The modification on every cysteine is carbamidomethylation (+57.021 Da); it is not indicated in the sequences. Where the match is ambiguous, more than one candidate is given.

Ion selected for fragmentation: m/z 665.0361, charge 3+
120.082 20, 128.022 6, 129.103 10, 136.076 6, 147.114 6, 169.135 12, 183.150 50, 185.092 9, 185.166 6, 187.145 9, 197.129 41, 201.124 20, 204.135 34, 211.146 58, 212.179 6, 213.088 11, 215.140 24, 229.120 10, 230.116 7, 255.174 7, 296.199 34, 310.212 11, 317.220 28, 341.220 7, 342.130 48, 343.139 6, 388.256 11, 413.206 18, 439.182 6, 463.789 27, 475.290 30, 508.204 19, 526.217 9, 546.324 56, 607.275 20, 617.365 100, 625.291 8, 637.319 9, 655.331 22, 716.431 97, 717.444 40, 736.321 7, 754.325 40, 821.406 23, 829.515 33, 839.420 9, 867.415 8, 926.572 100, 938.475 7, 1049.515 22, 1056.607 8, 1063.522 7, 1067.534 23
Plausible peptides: {"LTVPDEPSVEPLVAASALGK": 0.99}
Modified residues: none
Formula: C89H149N21O30
Monoisotopic mass: 1992.0779 Da
Error: +4.3 ppm
Matched intensity: 81%
Fragment assignments: y1-H2O (129.103) | y1 (147.114) | internal PL-CO (183.150) | internal PS (185.092) | a2 (187.145) | b2-H2O (197.129) | internal TV (201.124) | y2 (204.135) | internal PL (211.146) | internal PD (213.088) | b2 (215.140) | internal VE (229.120) | internal AAS (230.116) | b3-H2O (296.199) | internal PLV (310.212) | y3 (317.220) | internal PDE (342.130) | y4 (388.256) | internal TVPD (413.206) | internal PDEP (439.182) | y10^2+ (463.789) | y5 (475.290) | internal PDEPS (526.217) | y6 (546.324) | y7 (617.365) | b6-H2O (637.319) | b6 (655.331) | y8 (716.431) | b8-H2O (821.406) | y9 (829.515) | b8 (839.420) | y10 (926.572) | b9 (938.475) | b10-H2O (1049.515) | b10 (1067.534)

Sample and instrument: The sample comes from Arabidopsis thaliana. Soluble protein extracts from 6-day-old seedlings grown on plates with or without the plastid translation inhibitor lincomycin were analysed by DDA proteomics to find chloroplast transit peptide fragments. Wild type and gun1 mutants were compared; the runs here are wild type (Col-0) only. Sample conditions: strain: Col-0; genotype: wild type; material: seedlings (cotyledons); treatment: none (no lincomycin); time: 6 days after sowing; extract: soluble protein fraction. The proteins were cleaved with trypsin. Note that the instrument was Q Exactive.